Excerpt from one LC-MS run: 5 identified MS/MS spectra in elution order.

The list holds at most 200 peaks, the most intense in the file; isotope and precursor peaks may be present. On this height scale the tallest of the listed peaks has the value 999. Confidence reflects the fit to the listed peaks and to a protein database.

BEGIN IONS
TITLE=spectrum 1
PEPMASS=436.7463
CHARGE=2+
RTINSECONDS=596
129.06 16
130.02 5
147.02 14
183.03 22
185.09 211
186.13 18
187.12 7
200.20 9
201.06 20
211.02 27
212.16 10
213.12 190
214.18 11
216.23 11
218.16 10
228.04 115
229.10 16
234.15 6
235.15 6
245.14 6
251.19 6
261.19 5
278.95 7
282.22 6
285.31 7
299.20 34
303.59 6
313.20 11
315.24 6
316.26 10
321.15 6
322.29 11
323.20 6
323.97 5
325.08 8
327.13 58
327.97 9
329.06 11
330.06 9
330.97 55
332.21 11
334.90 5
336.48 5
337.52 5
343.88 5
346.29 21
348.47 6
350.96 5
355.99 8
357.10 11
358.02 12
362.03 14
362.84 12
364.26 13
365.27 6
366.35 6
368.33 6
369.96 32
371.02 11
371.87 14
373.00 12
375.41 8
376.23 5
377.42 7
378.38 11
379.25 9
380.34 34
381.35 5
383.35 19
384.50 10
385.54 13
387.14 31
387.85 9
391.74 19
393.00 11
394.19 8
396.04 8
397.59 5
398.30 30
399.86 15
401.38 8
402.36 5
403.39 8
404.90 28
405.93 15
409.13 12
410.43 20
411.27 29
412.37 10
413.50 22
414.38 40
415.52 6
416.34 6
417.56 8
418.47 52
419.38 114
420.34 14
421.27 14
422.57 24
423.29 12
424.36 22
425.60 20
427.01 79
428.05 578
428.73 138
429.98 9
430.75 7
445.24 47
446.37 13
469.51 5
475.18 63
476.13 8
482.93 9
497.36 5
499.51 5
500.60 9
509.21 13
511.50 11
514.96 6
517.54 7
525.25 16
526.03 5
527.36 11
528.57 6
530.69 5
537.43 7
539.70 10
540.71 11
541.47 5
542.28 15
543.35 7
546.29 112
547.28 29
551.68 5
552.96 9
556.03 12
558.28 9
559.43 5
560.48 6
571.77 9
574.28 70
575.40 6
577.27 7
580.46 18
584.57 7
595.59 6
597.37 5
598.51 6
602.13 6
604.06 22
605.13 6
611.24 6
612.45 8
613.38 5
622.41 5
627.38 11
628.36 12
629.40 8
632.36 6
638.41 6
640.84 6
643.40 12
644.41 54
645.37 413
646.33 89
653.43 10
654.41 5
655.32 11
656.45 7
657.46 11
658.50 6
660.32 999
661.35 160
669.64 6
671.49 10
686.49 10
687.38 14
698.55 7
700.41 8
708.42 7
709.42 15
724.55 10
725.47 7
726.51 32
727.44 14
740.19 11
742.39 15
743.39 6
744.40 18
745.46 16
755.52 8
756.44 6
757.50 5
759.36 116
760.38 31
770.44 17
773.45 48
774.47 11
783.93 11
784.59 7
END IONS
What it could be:
- VINAEQAK	very high
Molecular formula: C37H65N11O13 | Calculated monoisotopic mass: 871.4763 Da | Measured neutral mass: 871.478 Da
Matched peaks: 185.09 a2; 213.12 b2; 299.20 a3; 327.13 b3; 346.29 y3; 380.34 b4-H2O; 381.35 b4-H2O 13C; 398.30 b4; 428.05 precursor-H2O²⁺; 428.73 precursor-NH3²⁺; 475.18 y4; 476.13 y4 13C; 546.29 y5; 547.28 y5 13C; 660.32 y6; 661.35 y6 13C; 773.45 y7; 774.47 y7 13C

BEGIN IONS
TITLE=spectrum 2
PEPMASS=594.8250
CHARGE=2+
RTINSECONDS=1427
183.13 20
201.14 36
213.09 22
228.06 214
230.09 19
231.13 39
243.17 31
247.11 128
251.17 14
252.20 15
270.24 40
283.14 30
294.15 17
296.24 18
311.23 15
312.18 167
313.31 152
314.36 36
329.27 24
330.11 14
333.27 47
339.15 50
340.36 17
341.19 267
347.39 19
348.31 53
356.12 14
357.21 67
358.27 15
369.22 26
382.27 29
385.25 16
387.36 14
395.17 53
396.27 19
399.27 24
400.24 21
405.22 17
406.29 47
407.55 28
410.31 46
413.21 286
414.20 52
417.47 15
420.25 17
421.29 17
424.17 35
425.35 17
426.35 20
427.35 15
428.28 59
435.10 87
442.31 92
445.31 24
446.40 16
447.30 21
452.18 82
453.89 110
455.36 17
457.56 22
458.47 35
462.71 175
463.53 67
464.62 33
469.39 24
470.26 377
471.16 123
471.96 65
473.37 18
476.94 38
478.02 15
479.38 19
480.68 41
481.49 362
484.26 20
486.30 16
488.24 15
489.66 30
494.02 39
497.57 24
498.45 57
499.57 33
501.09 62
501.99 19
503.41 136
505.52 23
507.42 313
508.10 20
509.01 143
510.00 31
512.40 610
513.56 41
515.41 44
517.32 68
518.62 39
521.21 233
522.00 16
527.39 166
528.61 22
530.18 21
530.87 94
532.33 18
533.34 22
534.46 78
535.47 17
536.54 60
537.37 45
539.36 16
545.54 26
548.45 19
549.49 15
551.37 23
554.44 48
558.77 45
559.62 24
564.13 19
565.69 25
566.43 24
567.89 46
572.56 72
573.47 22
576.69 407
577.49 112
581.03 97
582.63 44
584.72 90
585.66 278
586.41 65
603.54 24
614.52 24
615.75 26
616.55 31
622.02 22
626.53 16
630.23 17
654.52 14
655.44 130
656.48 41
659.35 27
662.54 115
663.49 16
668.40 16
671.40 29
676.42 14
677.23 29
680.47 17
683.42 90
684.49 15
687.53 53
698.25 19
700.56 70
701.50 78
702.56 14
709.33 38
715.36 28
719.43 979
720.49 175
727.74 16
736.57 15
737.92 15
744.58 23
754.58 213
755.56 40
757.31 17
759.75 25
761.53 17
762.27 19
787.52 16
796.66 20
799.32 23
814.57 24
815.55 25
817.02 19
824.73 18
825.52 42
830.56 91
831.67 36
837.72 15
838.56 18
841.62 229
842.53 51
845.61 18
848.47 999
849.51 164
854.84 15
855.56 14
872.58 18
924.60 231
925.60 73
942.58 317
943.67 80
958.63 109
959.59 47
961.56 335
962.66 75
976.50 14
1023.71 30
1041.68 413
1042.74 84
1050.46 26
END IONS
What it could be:
- AGVIEGKVSTVE	very high
Molecular formula: C51H89N13O19 | Calculated monoisotopic mass: 1187.6398 Da | Measured neutral mass: 1187.635 Da
Matched peaks: 228.06 b3; 247.11 y2; 341.19 b4; 348.31 y3; 435.10 y4; 442.31 a5; 452.18 b5-H2O; 470.26 b5; 471.16 b5 13C; 481.49 y9²⁺; 527.39 b6; 530.87 y10²⁺; 534.46 y5; 535.47 y5 13C; 585.66 precursor-H2O²⁺; 655.44 b7; 656.48 b7 13C; 662.54 y6; 663.49 y6 13C; 719.43 y7; 720.49 y7 13C; 754.58 b8; 755.56 b8 13C; 830.56 y8-H2O; 831.67 y8-H2O 13C; 841.62 b9; 842.53 b9 13C; 848.47 y8; 849.51 y8 13C; 924.60 b10-H2O; 942.58 b10; 961.56 y9; 962.66 y9 13C; 1023.71 b11-H2O; 1041.68 b11; 1042.74 b11 13C

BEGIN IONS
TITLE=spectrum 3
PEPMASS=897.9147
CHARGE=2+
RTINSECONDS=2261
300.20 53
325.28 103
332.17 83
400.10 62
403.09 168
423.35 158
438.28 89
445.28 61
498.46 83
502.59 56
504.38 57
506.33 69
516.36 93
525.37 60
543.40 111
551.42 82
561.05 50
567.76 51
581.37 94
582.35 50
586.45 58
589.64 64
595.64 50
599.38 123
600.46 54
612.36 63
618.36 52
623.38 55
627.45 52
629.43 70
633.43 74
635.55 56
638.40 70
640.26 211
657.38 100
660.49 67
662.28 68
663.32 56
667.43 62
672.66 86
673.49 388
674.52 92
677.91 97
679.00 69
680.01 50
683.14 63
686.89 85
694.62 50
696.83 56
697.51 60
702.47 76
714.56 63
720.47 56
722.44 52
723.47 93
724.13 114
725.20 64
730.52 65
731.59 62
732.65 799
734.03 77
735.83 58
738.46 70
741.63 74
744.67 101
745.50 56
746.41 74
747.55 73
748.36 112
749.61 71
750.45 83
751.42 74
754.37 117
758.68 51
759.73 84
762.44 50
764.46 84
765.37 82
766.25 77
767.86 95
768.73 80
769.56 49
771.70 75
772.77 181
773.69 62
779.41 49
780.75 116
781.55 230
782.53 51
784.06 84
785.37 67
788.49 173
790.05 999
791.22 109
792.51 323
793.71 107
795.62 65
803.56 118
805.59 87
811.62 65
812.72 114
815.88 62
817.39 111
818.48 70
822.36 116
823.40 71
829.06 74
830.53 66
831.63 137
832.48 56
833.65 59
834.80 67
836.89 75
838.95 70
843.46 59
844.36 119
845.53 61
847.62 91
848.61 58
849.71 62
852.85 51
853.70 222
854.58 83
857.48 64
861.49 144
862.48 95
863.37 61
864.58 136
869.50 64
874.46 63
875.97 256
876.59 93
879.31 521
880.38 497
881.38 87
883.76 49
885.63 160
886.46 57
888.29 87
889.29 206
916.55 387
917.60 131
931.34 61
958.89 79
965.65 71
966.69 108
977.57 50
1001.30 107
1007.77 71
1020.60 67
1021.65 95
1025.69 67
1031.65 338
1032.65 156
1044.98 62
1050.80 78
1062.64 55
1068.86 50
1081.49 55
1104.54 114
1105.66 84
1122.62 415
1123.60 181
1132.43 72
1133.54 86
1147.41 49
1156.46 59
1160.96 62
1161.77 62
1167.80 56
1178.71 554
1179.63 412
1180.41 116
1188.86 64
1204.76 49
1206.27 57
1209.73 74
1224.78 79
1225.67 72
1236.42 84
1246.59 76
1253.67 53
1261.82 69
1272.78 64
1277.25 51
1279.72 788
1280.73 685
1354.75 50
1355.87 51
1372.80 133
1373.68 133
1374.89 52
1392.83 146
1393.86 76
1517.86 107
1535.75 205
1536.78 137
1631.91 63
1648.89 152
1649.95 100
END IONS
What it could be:
- TDDALTFDKDSYYIK	high
Molecular formula: C81H119N17O29 | Calculated monoisotopic mass: 1793.8360 Da | Measured neutral mass: 1793.815 Da
Matched peaks: 332.17 b3; 423.35 y3; 516.36 b5; 586.45 y4; 599.38 b6-H2O; 600.46 b6-H2O 13C; 673.49 y5; 674.52 y5 13C; 732.65 y12²⁺; 746.41 b7-H2O; 764.46 b7; 788.49 y6; 790.05 y13²⁺; 847.62 y14²⁺; 861.49 b8-H2O; 862.48 b8-H2O 13C; 889.29 precursor-H2O²⁺; 916.55 y7; 917.60 y7 13C; 1031.65 y8; 1032.65 y8 13C; 1104.54 b10-H2O; 1105.66 b10-H2O 13C; 1122.62 b10; 1123.60 b10 13C; 1178.71 y9; 1179.63 y9 13C; 1279.72 y10; 1280.73 y10 13C; 1354.75 b12-H2O; 1355.87 b12-H2O 13C; 1372.80 b12; 1373.68 b12 13C; 1392.83 y11; 1393.86 y11 13C; 1535.75 b13; 1536.78 b13 13C; 1648.89 b14; 1649.95 b14 13C

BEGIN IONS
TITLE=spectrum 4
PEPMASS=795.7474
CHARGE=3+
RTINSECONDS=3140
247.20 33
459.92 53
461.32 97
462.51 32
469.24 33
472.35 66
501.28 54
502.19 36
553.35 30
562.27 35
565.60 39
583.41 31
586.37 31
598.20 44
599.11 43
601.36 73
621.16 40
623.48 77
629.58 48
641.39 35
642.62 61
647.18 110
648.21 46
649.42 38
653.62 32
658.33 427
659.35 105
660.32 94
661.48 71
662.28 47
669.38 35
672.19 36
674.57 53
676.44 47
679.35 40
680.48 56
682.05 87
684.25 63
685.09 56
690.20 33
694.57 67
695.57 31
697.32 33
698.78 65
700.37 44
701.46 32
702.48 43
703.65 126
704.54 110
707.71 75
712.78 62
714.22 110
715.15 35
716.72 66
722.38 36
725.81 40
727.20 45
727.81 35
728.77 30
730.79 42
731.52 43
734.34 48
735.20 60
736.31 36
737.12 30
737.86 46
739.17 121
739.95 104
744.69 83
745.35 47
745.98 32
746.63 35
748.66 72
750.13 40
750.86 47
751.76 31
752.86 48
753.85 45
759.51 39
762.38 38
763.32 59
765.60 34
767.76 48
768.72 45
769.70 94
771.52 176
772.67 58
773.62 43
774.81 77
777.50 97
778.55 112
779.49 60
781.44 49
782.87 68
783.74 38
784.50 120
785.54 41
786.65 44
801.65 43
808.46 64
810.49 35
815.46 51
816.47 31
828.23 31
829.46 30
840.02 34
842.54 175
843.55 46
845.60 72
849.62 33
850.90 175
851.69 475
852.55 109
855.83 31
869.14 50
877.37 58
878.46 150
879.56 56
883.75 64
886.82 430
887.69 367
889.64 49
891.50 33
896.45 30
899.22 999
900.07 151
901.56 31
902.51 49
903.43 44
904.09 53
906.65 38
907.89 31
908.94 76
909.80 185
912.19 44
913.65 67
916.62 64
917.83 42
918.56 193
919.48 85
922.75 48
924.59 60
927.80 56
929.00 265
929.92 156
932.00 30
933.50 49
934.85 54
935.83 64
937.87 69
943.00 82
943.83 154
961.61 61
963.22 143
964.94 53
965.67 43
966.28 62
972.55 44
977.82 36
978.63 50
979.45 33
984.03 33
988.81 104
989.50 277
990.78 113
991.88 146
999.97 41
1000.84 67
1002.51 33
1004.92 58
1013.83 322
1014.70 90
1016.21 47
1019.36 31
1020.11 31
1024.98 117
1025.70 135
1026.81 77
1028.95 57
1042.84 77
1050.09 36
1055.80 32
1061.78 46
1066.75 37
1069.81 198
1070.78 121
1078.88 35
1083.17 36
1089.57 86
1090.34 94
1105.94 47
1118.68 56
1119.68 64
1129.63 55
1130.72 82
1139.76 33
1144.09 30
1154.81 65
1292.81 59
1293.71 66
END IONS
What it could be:
- VFITKPIPEEIEAFIGEHC[Carbamidomethyl]R	very high
Molecular formula: C109H169N27O31S | Calculated monoisotopic mass: 2384.2199 Da | Measured neutral mass: 2384.220 Da
Matched peaks: 247.20 b2; 461.32 b4; 462.51 b4 13C; 472.35 y3; 601.36 y4; 658.33 y5; 659.35 y5 13C; 771.52 y6; 772.67 y6 13C; 850.90 y14²⁺; 899.22 y15²⁺; 918.56 y7; 919.48 y7 13C; 963.22 y16²⁺; 989.50 y8; 1013.83 y17²⁺; 1025.70 b9; 1026.81 b9 13C; 1118.68 y9; 1154.81 b10

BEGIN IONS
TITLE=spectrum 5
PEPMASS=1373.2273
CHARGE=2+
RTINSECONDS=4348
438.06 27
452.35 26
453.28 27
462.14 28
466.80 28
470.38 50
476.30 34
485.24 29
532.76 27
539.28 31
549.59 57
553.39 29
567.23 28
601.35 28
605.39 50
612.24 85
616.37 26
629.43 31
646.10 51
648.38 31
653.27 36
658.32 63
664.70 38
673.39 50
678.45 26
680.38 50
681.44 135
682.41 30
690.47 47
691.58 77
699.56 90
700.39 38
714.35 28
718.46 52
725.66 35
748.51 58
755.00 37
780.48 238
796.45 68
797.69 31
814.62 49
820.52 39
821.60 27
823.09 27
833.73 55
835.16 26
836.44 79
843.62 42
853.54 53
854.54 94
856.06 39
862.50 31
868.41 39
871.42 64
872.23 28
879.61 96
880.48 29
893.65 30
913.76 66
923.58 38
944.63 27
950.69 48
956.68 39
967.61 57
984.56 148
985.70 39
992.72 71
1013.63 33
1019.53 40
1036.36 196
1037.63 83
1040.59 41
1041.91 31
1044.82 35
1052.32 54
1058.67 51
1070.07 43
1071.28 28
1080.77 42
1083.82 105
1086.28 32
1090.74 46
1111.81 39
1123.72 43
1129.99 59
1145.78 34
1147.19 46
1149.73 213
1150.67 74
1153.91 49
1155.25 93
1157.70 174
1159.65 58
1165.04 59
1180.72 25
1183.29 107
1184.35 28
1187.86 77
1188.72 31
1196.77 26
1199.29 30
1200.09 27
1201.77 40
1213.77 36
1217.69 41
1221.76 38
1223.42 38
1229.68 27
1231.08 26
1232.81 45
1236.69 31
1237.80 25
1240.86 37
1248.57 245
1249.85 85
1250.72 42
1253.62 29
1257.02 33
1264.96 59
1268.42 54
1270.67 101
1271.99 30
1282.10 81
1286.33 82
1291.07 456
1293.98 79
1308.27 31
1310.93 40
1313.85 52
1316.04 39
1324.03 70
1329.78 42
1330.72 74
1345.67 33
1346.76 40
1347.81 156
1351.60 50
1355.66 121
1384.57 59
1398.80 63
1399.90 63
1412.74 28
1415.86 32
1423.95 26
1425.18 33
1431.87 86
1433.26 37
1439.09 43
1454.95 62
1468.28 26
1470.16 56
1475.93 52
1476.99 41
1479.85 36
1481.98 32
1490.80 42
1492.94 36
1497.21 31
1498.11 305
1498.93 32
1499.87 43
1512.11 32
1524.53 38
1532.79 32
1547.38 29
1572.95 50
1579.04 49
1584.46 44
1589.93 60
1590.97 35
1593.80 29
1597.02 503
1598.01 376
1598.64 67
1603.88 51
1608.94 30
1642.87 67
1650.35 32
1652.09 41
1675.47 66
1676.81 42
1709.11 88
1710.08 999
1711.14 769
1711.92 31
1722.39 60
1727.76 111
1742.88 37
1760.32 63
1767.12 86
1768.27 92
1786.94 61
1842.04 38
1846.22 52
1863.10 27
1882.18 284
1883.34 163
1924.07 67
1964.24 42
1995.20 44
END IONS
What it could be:
- LAYEAGIPKDVLQVVIGDGEEIGNVF	very high
Molecular formula: C125H197N29O40 | Calculated monoisotopic mass: 2744.4273 Da | Measured neutral mass: 2744.440 Da
Matched peaks: 605.39 b6; 678.45 y6; 690.47 a7; 718.46 b7; 1036.36 y10; 1040.59 b10-H2O; 1058.67 b10; 1149.73 y11; 1150.67 y11 13C; 1157.70 b11; 1248.57 y12; 1270.67 b12; 1291.07 b25²⁺; 1329.78 y13-H2O; 1347.81 y13; 1398.80 b13; 1399.90 b13 13C; 1475.93 y14; 1476.99 y14 13C; 1498.11 b14; 1498.93 b14 13C; 1579.04 b15-H2O; 1597.02 b15; 1598.01 b15 13C; 1710.08 b16; 1711.14 b16 13C; 1767.12 b17; 1768.27 b17 13C; 1882.18 b18; 1883.34 b18 13C

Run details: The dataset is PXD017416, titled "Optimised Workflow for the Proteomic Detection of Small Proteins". The sample was taken from Bacillus subtilis subsp. subtilis str. 168. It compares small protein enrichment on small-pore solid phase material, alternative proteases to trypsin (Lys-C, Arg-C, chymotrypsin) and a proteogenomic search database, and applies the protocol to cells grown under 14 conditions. Conditions of this sample: strain: 168 trp+; material: cells (intracellular proteins); extract: Arg-C digest; method: LTQ Orbitrap Elite, CID. Digestion protease: trypsin. The fragments were produced by CID. MS2 resolution: low (0.5 m/z tolerance).